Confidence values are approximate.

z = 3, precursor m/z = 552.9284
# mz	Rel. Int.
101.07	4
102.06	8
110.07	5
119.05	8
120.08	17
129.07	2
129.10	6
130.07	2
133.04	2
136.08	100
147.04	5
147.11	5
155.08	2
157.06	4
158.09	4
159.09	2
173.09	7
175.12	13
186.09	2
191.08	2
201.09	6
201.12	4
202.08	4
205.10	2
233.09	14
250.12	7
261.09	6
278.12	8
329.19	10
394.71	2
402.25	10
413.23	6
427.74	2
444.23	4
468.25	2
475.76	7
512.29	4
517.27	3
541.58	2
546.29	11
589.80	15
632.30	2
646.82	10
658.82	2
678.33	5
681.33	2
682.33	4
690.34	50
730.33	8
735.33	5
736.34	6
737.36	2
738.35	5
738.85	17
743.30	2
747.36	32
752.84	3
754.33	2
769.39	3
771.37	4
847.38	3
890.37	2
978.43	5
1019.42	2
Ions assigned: 120.08 is imm. F, 136.08 is imm. Y, 158.09 is y1-17, 175.12 is y1, 202.08 is internal NS, 205.10 is internal GF, 250.12 is a2, 261.09 is b2-17, 278.12 is b2, 394.71 is y6^2+, 402.25 is y3, 517.27 is y4, 546.29 is y9^2+, 589.80 is y10^2+, 632.30 is y5, 646.82 is y11^2+, 681.33 is y12-18^2+, 690.34 is y12^2+, 738.35 is y13-18^2+, 738.85 is y13-17^2+, 747.36 is y13^2+, 771.37 is y6-17
Best candidate: YNSNSGFVRDDNIR, secure
Modifications: none
Molecular formula: C69H105N23O25
Theoretical neutral mass: 1655.7652 Da
Precursor error: -1.1 ppm
Explained intensity: 65%

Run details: Species sampled: Homo sapiens. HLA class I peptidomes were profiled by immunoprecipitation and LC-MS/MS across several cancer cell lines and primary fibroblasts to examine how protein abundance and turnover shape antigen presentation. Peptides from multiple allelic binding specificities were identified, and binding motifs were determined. Conditions of this sample: material: cells; extract: HLA class I bound peptides (immunoprecipitation); fraction: SCX fraction 2. Fragmented using HCD.